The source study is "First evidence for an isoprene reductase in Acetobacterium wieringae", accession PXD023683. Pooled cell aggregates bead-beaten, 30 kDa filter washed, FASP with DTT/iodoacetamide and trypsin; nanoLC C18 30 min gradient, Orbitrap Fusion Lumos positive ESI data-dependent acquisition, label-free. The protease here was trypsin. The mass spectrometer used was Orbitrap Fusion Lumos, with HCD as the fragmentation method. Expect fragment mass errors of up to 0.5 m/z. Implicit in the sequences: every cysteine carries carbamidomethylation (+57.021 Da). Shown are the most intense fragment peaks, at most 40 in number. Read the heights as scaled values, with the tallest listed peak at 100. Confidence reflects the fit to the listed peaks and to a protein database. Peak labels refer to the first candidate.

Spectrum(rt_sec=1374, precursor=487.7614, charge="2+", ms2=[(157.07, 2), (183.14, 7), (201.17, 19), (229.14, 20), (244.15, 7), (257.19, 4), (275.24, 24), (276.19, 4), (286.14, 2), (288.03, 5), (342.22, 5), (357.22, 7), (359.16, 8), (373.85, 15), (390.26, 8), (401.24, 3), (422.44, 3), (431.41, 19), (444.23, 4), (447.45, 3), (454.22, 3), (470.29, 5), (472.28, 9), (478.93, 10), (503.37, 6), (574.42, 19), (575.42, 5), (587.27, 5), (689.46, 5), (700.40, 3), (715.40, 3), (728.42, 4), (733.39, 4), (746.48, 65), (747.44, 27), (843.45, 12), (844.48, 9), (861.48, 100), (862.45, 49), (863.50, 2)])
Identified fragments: 275.24: y2 +KK, 390.26: y3 +D, 503.37: y4 +L, 574.42: y5 +A, 689.46: y6 +D, 746.48: y7 +G, 373.85: y7 2+, 861.48: y8 +D, 431.41: y8 2+, 229.14: b2 +ID, 286.14: b3 +G, 401.24: b4 +D, 472.28: b5 +A, 700.40: b7 +LD, 257.19: y2-H2O, 728.42: y7-H2O, 843.45: y8-H2O, 454.22: b5-H2O, 201.17: a2, 444.23: a5, 478.93: precursor-H2O 2+, 575.42: y5 M+1, 747.44: y7 M+1, 862.45: y8 M+1
Leading candidate: IDGDALDKK, probability 99%
Molecular formula: C41H71N11O16
Error: +0.2 ppm
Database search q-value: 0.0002
Measured neutral mass: 973.508 Da